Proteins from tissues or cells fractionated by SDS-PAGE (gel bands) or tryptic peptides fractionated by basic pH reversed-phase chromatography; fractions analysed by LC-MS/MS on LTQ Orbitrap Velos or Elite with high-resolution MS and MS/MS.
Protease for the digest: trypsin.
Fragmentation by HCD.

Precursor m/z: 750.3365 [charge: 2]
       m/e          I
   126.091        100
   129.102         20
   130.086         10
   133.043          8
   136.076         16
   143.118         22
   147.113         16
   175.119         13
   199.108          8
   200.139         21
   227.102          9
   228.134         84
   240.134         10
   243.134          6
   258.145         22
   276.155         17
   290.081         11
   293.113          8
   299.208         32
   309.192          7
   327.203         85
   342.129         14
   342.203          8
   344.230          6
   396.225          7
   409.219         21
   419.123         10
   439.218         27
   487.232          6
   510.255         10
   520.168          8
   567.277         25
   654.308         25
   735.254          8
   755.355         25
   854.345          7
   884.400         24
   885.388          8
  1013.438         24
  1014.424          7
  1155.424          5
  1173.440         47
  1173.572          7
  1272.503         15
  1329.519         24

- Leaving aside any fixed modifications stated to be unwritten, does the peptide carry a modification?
  Yes, it carries acetylation on the N-terminus and carbamidomethylation on C4.

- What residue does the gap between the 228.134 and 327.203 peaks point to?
  The gap is 99.069, which matches valine (V), residue mass 99.068.

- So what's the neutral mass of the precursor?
  Using (m/z − 1.00728) × 2, the mass is 1498.658 Da.

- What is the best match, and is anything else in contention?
  1. [+42.0106]-KGVC[+57.0215]EETSGAYEK: 98%

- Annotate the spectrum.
  147.113: y_1, 276.155: y_2, 439.218: y_3, 510.255: y_4, 567.277: y_5, 654.308: y_6, 755.355: y_7, 884.400: y_8, 1013.438: y_9, 228.134: b_2, 327.203: b_3, 487.232: b_4, 129.102: y_1-H2O, 130.086: y_1-NH3, 258.145: y_2-H2O, 309.192: b_3-H2O, 143.118: a_1, 200.139: a_2, 299.208: a_3, 290.081: internal C[+57.0215]E, 293.113: internal YE, 419.123: internal C[+57.0215]EE, 520.168: internal C[+57.0215]EET, 133.043: C(cam) immonium, 136.076: Y immonium

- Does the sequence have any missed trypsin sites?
  The number of missed sites is 1: after K1.